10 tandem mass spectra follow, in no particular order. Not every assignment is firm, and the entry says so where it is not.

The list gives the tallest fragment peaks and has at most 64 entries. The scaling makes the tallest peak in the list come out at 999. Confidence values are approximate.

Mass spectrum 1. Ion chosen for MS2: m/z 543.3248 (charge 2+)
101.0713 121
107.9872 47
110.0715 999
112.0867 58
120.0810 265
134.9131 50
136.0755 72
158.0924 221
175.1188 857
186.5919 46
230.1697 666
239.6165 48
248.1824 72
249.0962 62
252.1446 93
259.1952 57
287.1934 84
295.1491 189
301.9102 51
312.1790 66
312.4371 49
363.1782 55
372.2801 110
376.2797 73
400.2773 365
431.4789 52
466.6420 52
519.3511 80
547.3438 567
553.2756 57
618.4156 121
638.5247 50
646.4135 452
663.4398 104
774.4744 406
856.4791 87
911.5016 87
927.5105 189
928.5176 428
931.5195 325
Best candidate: [TMT6plex]-GIFVQHR
Posterior probability: 98%
Peaks accounted for:
- imm Q, 101.0713
- imm H, 110.0715
- imm R-17, 112.0867
- imm F, 120.0810
- y1-17, 158.0924
- y1, 175.1188
- whole tag, 230.1697
- a1, 259.1952
- b1, 287.1934
- y2-17, 295.1491
- y2, 312.1790
- a2, 372.2801
- b2, 400.2773
- a3, 519.3511
- b3, 547.3438
- a4, 618.4156
- b4, 646.4135
- b5, 774.4744

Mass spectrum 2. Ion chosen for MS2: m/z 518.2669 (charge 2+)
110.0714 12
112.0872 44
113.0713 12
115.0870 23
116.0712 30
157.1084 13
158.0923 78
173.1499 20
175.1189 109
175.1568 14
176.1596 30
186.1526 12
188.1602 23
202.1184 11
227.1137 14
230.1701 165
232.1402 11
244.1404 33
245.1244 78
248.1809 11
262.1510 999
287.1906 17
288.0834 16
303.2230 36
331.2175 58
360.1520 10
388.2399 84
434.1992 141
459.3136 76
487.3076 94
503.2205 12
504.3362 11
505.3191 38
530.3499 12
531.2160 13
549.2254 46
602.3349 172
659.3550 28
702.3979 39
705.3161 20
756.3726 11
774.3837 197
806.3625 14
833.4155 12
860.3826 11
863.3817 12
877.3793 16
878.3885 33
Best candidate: [TMT6plex]-TGVN[Deamidated]GDSR
Posterior probability: 99%
Peaks accounted for:
- imm R-17, 112.0872
- y1-18, 157.1084
- y1-17, 158.0923
- y1, 175.1189
- whole tag, 230.1701
- y2-18, 244.1404
- y2-17, 245.1244
- y2, 262.1510
- int(N[Deamidated]GD), 288.0834
- a1, 303.2230
- b1, 331.2175
- y3-17, 360.1520
- b2, 388.2399
- y4, 434.1992
- a3, 459.3136
- b3, 487.3076
- y5-18, 531.2160
- y5, 549.2254
- b4, 602.3349
- b5, 659.3550
- y7, 705.3161
- b6-18, 756.3726
- b6, 774.3837

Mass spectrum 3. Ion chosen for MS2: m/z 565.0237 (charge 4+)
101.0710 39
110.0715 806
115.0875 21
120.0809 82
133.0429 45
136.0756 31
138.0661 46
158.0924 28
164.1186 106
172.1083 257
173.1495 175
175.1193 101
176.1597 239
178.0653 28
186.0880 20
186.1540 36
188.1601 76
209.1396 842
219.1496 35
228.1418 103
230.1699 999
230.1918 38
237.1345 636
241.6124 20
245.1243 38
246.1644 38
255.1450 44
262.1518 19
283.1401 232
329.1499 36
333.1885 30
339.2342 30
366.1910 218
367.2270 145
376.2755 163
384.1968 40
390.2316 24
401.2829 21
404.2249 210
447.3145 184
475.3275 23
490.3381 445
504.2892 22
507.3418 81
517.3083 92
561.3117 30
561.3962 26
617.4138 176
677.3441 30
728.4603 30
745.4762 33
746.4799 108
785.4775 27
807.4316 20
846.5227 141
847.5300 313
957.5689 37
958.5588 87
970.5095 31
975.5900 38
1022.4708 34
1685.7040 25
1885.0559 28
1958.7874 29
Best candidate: [TMT6plex]-HHGVFYHQGQC[Carbamidomethyl]C[Carbamidomethyl]IAASR
Posterior probability: 99%
Peaks accounted for:
- imm Q, 101.0710
- imm H, 110.0715
- imm F, 120.0809
- imm C(cam), 133.0429
- imm Y, 136.0756
- y1-17, 158.0924
- y1, 175.1193
- whole tag, 230.1699
- y2-17, 245.1243
- y2, 262.1518
- y3, 333.1885
- a1, 339.2342
- b1, 367.2270
- y4, 404.2249
- b2, 504.2892
- y5, 517.3083
- b3, 561.3117
- y6, 677.3441
- b6, 970.5095

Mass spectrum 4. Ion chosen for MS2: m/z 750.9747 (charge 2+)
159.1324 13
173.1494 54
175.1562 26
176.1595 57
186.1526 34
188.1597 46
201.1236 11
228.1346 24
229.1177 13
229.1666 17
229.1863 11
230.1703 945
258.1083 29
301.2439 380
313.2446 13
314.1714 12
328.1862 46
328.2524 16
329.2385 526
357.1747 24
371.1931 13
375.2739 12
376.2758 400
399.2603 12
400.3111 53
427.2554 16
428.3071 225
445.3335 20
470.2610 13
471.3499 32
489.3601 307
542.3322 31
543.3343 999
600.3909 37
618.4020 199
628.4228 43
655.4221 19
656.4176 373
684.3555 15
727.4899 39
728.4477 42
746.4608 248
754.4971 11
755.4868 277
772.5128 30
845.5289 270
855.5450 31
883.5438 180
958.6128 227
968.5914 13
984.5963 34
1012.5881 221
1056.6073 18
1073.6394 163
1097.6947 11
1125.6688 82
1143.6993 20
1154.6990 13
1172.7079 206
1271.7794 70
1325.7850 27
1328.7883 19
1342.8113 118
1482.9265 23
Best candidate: [TMT6plex]-VVDIVQELK[TMT6plex]
Posterior probability: 99%
Peaks accounted for:
- int(DI-28), 201.1236
- int(VQ), 228.1346
- int(DI), 229.1177
- whole tag, 230.1703
- int(QE), 258.1083
- a1, 301.2439
- int(VDI), 328.1862
- b1, 329.2385
- int(VQE), 357.1747
- int(QEL), 371.1931
- y1, 376.2758
- a2, 400.3111
- int(VDIV), 427.2554
- b2, 428.3071
- int(IVQE), 470.2610
- y2-18, 471.3499
- y2, 489.3601
- b3, 543.3343
- y3-18, 600.3909
- y3, 618.4020
- a4, 628.4228
- b4, 656.4176
- a5, 727.4899
- y4-18, 728.4477
- y4, 746.4608
- b5, 755.4868
- y5, 845.5289
- a6, 855.5450
- b6, 883.5438
- y6, 958.6128
- a7, 984.5963
- b7, 1012.5881
- y7-17, 1056.6073
- y7, 1073.6394
- b8, 1125.6688
- y8-18, 1154.6990
- y8, 1172.7079

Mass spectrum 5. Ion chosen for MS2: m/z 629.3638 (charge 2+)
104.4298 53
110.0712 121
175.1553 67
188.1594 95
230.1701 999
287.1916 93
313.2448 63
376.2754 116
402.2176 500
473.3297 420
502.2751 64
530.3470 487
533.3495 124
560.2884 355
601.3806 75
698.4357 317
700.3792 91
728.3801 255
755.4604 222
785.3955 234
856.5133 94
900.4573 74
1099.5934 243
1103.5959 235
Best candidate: no confident match

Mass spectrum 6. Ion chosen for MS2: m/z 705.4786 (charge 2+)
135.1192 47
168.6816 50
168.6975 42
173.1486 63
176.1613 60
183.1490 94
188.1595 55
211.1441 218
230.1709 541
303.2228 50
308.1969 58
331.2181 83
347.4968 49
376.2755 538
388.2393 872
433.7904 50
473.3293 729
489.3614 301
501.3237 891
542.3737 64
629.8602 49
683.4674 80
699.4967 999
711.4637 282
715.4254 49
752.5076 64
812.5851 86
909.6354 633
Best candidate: [TMT6plex]-TGIPLPLIK[TMT6plex]
Posterior probability: 99%
Peaks accounted for:
- int(IP-28), 183.1490
- int(IP), 211.1441
- whole tag, 230.1709
- a1, 303.2228
- int(PLP), 308.1969
- b1, 331.2181
- y1, 376.2755
- b2, 388.2393
- a3, 473.3293
- y2, 489.3614
- b3, 501.3237
- a5, 683.4674
- y4, 699.4967
- b5, 711.4637
- y5, 812.5851
- y6, 909.6354

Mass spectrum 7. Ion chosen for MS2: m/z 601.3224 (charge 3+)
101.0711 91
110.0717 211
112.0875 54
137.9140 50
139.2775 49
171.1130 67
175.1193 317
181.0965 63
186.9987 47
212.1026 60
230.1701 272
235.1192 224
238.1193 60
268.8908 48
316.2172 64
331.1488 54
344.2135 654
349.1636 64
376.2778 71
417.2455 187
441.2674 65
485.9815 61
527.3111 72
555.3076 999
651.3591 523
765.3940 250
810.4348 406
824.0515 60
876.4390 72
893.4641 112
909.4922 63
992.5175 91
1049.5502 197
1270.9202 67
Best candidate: [TMT6plex]-NPNPTGVQNPHIER
Posterior probability: 99%
Peaks accounted for:
- imm Q, 101.0711
- imm H, 110.0717
- imm R-17, 112.0875
- y1, 175.1193
- int(PN), 212.1026
- whole tag, 230.1701
- int(PH), 235.1192
- a1, 316.2172
- b1, 344.2135
- int(NPH), 349.1636
- y3, 417.2455
- b2, 441.2674
- a3, 527.3111
- b3, 555.3076
- y5, 651.3591
- y6, 765.3940
- b6, 810.4348
- y7-17, 876.4390
- y7, 893.4641
- b7, 909.4922
- y8, 992.5175
- y9, 1049.5502

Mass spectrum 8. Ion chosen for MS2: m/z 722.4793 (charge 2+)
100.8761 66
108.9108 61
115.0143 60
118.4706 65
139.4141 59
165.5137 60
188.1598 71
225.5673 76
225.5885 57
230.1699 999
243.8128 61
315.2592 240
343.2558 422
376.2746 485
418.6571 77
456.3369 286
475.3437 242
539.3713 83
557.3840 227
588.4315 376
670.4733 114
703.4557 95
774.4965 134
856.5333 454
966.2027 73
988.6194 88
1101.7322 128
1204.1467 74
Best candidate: [TMT6plex]-IITLADIVK[TMT6plex]
Posterior probability: 99%
Peaks accounted for:
- whole tag, 230.1699
- a1, 315.2592
- b1, 343.2558
- y1, 376.2746
- b2, 456.3369
- y2, 475.3437
- b3-18, 539.3713
- b3, 557.3840
- y3, 588.4315
- b4, 670.4733
- y4, 703.4557
- y5, 774.4965
- b6, 856.5333
- y7, 988.6194

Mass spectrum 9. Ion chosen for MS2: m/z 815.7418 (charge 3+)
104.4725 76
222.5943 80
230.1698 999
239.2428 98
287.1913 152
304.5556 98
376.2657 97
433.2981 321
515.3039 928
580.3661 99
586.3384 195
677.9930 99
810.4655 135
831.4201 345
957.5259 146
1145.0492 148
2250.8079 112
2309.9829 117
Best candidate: [TMT6plex]-GIDAMNPSSRDDFTEFGK[TMT6plex]
Posterior probability: 90%
Peaks accounted for:
- whole tag, 230.1698
- b1, 287.1913
- y2, 433.2981
- b3, 515.3039
- y3, 580.3661
- b4, 586.3384
- y5, 810.4655
- b6, 831.4201
- y6, 957.5259

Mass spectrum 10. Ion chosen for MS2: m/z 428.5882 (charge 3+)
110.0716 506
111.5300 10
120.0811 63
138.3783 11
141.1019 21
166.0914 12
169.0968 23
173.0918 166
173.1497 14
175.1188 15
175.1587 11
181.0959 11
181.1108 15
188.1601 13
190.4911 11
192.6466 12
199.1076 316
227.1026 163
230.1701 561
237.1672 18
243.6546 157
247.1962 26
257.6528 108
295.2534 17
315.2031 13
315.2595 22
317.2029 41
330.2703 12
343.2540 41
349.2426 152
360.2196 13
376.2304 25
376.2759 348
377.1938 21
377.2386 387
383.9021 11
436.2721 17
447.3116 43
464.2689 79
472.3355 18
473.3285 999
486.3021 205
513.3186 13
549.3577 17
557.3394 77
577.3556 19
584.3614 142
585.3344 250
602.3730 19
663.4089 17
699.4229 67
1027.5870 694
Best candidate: [TMT6plex]-FHAPEPK[TMT6plex]
Posterior probability: 99%
Peaks accounted for:
- imm H, 110.0716
- imm F, 120.0811
- int(AP-28), 141.1019
- int(AP), 169.0968
- int(PE-28), 199.1076
- int(PE), 227.1026
- whole tag, 230.1701
- y2^2, 237.1672
- b2^2, 257.6528
- a1, 349.2426
- y1, 376.2759
- b1, 377.2386
- y2, 473.3285
- a2, 486.3021
- a3, 557.3394
- y3-18, 584.3614
- b3, 585.3344
- y3, 602.3730
- y4, 699.4229

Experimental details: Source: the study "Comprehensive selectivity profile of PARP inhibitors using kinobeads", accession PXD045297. The sample material stems from Homo sapiens. Lysate mix (HEK293, K-562, placenta, HepG2) incubated with kinobeads and inhibitor dose series (30 uM start, 5-fold dilution); TMT labelled, no offline fractionation, Orbitrap LC-MS/MS. Digestion was done with trypsin.